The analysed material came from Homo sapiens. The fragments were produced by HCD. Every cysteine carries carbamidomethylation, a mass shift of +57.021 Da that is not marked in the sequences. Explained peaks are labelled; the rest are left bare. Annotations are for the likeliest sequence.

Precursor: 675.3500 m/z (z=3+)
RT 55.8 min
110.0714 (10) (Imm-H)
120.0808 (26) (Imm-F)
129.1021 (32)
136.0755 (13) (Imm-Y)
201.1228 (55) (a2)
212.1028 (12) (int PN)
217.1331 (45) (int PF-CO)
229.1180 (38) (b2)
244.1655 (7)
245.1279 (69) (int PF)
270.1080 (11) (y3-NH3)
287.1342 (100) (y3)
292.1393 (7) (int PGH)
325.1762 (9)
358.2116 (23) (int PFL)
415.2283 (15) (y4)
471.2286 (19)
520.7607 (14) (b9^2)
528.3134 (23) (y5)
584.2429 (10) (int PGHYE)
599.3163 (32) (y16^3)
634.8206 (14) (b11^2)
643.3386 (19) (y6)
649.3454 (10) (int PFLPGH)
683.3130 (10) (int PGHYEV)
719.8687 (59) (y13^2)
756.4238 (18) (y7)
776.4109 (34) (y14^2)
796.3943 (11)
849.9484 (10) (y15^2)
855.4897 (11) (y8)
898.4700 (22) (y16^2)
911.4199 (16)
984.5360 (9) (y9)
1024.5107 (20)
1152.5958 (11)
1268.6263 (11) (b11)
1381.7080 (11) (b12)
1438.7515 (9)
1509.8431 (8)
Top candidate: VEPFLPGHYEVLDLKPNG - strong
Formula: C95H142N22O27
Monoisotopic mass: 2023.0415 Da
Share of listed intensity explained: 84%
Bonds covered: 11 of 17
Organism: Homo sapiens